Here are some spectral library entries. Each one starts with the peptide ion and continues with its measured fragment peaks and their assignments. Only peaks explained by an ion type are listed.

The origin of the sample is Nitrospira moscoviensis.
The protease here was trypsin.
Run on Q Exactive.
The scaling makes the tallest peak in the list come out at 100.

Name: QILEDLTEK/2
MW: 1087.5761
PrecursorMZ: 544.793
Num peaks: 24
84.045 10 imm(E-H2O)
84.081 15 imm(K-NH3)
86.097 100 imm(L/I)
101.071 8 a1
102.055 11 imm(E)
129.102 24 y1-H2O
130.086 11 y1-NH3
147.112 20 y1
197.126 22 internal LT-H2O
214.155 22 a2
215.139 13 internal LT
224.138 14 b2-H2O
243.133 7 internal LE
258.144 11 y2-H2O
276.153 7 y2
358.157 6 internal LED
377.202 8 y3
490.282 9 y4
535.780 10 precursor-H2O++
581.288 9 b5-H2O
605.308 9 y5
716.340 5 y6-H2O
734.350 18 y6
847.428 15 y7
Certainty: high, 99%

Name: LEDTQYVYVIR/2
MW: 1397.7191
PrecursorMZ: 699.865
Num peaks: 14
101.071 24 imm(Q)
102.055 22 imm(E)
112.087 18 imm(R-NH3)
136.075 39 imm(Y)
175.118 83 y1
215.138 100 a2
243.133 26 b2
288.201 14 y2
358.158 16 b3
550.329 36 y4
649.398 27 y5
812.459 73 y6
940.514 24 y7
1041.558 25 y8
Certainty: high, 99%

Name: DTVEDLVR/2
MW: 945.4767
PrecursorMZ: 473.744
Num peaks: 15
72.081 100 imm(V)
86.096 49 imm(L/I)
88.040 18 a1
173.128 36 internal TV-CO
175.118 39 y1
189.086 41 a2
199.070 31 b2-H2O
201.123 25 internal TV
217.080 35 b2
274.185 13 y2
298.138 21 b3-H2O
387.270 32 y3
502.294 36 y4
631.340 57 y5
730.399 46 y6
Certainty: high, 99%